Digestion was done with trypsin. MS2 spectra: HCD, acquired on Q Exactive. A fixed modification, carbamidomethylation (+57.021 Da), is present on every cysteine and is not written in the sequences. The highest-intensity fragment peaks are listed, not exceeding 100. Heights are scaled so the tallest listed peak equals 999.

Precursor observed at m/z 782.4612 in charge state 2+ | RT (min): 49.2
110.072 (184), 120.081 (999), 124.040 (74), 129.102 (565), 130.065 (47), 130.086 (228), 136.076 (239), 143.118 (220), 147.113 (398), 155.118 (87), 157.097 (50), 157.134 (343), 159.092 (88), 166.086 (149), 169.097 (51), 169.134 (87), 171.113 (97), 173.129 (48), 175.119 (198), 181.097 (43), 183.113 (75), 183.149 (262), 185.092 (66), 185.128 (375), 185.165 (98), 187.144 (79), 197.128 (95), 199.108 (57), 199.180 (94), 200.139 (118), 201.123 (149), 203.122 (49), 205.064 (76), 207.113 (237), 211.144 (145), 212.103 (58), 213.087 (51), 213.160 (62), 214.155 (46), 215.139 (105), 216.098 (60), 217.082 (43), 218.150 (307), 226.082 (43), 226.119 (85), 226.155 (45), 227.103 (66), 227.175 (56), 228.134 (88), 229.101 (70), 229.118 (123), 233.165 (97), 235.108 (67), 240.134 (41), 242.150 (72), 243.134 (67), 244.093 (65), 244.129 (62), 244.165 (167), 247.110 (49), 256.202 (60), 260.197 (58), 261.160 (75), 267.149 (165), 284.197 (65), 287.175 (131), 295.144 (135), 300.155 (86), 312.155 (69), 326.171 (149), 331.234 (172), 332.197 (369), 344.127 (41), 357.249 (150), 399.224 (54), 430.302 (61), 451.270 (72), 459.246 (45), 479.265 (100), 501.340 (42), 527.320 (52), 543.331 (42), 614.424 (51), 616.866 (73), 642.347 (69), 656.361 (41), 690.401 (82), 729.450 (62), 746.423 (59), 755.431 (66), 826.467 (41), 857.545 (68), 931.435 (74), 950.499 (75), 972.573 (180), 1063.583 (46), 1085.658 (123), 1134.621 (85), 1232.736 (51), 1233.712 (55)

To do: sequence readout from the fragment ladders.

Neutral precursor mass: 1562.908 Da, from m/z 782.4612 at charge 2+.

Beginning at water plus a proton (19.018), read the y ions from the C-terminus:
y1 147.113: +128.095 = K
y2 218.150: +71.037 = A
y3 331.234: +113.084 = L/I
y4 430.302: +99.068 = V
y5 501.340: +71.038 = A
y6 614.424: +113.084 = L/I
y7 729.450: +115.026 = D
y8 857.545: +128.095 = K
y9 972.573: +115.028 = D
y10 1085.658: +113.085 = L/I
y11 1232.736: +147.078 = F
From the final y ion to the whole peptide (MH+): 331.18 = a stretch that the mass alone does not identify

Reading the b ions from the N-terminus, with a proton (1.007) as the start:
b2 185.128: +184.121 = perhaps A + L/I (order unknown)
b3 332.197: +147.069 = F
b4 479.265: +147.068 = F
b? 950.499: +471.234 = a stretch that the mass alone does not identify
b? 1063.583: +113.084 = L/I
b? 1134.621: +71.038 = A

Putting the steps together: <gap 184.121>FFLDKDLAVLAK. This is not a full sequence. L stands for leucine or isoleucine, which have the same mass.

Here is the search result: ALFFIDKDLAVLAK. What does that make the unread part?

184.121 Da is AL, whose residues add up to 184.121.
Calculated mass 1562.907 Da; observed 1562.908 Da.

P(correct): 0.99
Peak annotations:
120.081	imm(F)
129.102	y(1)-H2O+
130.086	y(1)-NH3+
147.113	y(1)+
157.134	a(2)+
185.128	b(2)+
200.139	y(2)-H2O+
201.123	y(2)-NH3+
218.150	y(2)+
284.197	internal LAV
300.155	internal DLA
331.234	y(3)+
332.197	b(3)+
399.224	internal DLAV
430.302	y(4)+
451.270	a(4)+
479.265	b(4)+
501.340	y(5)+
543.331	y(10)++
614.424	y(6)+
616.866	y(11)++
690.401	y(12)++
729.450	y(7)+
857.545	y(8)+
950.499	b(8)+
972.573	y(9)+
1063.583	b(9)+
1085.658	y(10)+
1134.621	b(10)+
1232.736	y(11)+